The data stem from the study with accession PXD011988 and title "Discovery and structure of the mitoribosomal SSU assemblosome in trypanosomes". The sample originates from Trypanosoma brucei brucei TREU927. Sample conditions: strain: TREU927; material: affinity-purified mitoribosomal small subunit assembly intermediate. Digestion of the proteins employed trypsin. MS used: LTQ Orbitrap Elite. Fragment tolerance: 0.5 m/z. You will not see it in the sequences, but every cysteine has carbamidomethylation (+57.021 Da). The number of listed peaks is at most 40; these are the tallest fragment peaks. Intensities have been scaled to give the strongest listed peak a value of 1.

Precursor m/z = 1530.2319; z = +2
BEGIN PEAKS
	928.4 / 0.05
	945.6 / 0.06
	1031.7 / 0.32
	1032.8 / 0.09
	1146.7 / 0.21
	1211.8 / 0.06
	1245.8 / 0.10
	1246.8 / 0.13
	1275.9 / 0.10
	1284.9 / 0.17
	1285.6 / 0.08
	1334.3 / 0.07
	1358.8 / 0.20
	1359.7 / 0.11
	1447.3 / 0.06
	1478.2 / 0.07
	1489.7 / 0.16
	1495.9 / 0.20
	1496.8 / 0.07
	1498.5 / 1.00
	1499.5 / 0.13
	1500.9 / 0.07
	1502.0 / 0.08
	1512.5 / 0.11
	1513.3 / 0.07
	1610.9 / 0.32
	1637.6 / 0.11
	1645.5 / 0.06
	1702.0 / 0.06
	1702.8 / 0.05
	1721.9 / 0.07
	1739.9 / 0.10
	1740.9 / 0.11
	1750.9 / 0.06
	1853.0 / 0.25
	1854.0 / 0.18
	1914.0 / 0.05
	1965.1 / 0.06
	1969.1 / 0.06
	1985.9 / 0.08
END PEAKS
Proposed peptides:
* SQLYM[+15.9949]GPDLADLEDHLVDSFTSYLSAR (90%)
Mods: oxidation on M5
Calculated monoisotopic mass: 3058.4230 Da
Cleavages seen: 9 of 26
Source protein: p22 protein (Tb06.4M18.910, Q584R4)
Precursor neutral mass: 3058.449 Da
Order not shown by the fragments: S1-Y4, M5-D11, S19-R27
Marked peaks: 1031.7 = y9, 1032.8 = y9 iso1, 1146.7 = y10, 1245.8 = y11, 1275.9 = y23-H2O++, 1284.9 = y23++, 1358.8 = y12, 1359.7 = y12 iso1, 1495.9 = y13, 1496.8 = y13 iso1, 1610.9 = y14, 1702.0 = b15, 1721.9 = y15-H2O, 1739.9 = y15, 1740.9 = y15 iso1, 1853.0 = y16, 1854.0 = y16 iso1, 1914.0 = b17